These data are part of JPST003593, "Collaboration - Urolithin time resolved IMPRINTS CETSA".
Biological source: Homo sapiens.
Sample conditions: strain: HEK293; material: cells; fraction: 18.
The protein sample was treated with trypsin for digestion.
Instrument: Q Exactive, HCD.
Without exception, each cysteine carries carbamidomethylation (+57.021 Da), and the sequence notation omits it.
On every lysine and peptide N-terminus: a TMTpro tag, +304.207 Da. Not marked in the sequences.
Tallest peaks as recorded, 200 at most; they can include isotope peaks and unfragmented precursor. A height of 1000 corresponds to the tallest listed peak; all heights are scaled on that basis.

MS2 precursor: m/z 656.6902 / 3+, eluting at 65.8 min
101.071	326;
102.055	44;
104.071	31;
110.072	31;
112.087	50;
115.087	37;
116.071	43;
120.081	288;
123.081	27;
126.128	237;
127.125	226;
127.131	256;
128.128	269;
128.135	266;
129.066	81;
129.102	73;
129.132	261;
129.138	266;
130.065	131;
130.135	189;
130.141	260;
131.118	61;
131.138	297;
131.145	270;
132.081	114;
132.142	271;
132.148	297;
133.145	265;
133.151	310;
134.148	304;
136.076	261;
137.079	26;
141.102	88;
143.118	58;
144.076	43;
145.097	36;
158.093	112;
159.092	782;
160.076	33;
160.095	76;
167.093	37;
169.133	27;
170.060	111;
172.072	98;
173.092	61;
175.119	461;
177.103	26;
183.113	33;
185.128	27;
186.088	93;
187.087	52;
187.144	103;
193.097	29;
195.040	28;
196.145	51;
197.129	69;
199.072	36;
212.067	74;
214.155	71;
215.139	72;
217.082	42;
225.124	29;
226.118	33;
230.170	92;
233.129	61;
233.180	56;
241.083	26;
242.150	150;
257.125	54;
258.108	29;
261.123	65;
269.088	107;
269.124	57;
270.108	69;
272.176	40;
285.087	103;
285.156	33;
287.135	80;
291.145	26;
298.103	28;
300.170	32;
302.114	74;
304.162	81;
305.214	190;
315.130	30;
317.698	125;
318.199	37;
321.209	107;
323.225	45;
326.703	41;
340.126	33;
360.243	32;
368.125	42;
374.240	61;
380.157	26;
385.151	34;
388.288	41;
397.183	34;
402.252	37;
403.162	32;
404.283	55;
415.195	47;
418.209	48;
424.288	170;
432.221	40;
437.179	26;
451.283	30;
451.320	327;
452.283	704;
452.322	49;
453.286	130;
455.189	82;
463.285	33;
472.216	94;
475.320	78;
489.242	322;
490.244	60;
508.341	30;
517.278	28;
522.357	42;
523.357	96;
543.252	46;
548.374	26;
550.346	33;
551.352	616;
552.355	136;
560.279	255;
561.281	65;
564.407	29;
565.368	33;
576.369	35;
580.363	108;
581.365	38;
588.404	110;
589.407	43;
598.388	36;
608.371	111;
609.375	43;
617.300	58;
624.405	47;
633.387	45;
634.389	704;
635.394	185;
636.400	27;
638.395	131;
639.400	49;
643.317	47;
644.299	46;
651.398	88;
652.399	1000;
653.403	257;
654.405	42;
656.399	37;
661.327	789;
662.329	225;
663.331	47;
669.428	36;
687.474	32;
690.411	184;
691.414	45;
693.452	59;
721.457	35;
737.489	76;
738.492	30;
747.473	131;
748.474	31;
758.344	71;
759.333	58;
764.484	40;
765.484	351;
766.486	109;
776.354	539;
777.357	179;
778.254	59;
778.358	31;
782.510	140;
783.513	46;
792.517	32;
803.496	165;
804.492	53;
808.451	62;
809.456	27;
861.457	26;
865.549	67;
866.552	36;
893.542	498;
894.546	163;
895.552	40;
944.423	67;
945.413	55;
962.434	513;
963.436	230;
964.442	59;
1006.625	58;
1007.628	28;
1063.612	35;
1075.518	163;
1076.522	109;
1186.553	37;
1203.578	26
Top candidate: FVTLQIWDTAGQER (0.99)
Modifications: only the fixed ones
Elemental formula: C83[13C]7H139N21[15N]2O26
Mass error: +2.6 ppm
Intensity explained: 75%
Species: Homo sapiens
Peak identities:
- 652.399: b3
- 661.327: y6
- 159.092: Imm-W
- 452.283: b1
- 634.389: b3-18
- 551.352: b2
- 776.354: y7
- 962.434: y8
- 893.542: b5
- 175.119: y1
- 765.484: b4
- 101.071: Imm-Q
- 489.242: y4
- 133.151: tag reporter
- 134.148: tag reporter
- 132.148: tag reporter
- 131.138: tag reporter
- 120.081: Imm-F
- 132.142: tag reporter
- 131.145: tag reporter
- 128.128: tag reporter
- 128.135: tag reporter
- 129.138: tag reporter
- 133.145: tag reporter
- 129.132: tag reporter
- 130.141: tag reporter
- 653.403: b3 iso1
- 127.131: tag reporter
- 560.279: y5
- 126.128: tag reporter
- 963.436: y8 iso1
- 127.125: tag reporter
- 662.329: y6 iso1
- 305.214: cleaved tag
- 130.135: tag reporter
- 635.394: b3-18 iso1
- 777.357: y7 iso1
- 424.288: a1
- 894.546: b5 iso1
- 1075.518: y9
- 242.150: int(LQ)
- 552.355: b2 iso1
- 747.473: b4-18
- 453.286: b1 iso1
- 158.093: y1-17
- 766.486: b4 iso1
- 1076.522: y9 iso1
- 187.144: int(TL-28)
- 523.357: a2
- 472.216: y4-17
- 186.088: int(GQ)
- 304.162: y2
- 129.066: int(AG)
- 287.135: y2-17
- 737.489: a4
- 160.095: Imm-W iso1
- 302.114: int(WD)
- 215.139: int(TL)
- 758.344: y7-18
- 214.155: int(LQ-28)
- 197.129: int(TL-18)
- 865.549: a5
- 944.423: y8-18
- 561.281: y5 iso1
- 173.092: int(TA)
- 490.244: y4 iso1
- 964.442: y8 iso2
- 759.333: y7-17
- 1006.625: b6
- 945.413: y8-17
- 257.125: int(AGQ)
- 112.087: Imm-R-17
- 415.195: y3-17
- 624.405: a3
- 663.331: y6 iso2
- 643.317: y6-18
- 543.252: y5-17
- 644.299: y6-17
- 102.055: Imm-E
- 217.082: int(DT)
- 654.405: b3 iso2
- 895.552: b5 iso2
- 432.221: y3
- 272.176: int(IW-28)
- 1186.553: y10-17
- 199.072: int(DT-18)
- 145.097: int(TA-28)
- 866.552: a5 iso1
- 385.151: int(WDT-18)
- 300.170: int(IW)
- 403.162: int(WDT)
- 778.358: y7 iso2
- 748.474: b4-18 iso1
- 315.130: int(GQE)
- 738.492: a4 iso1
- 258.108: int(QE)
- 1007.628: b6 iso1
- 636.400: b3-18 iso2
- 1203.578: y10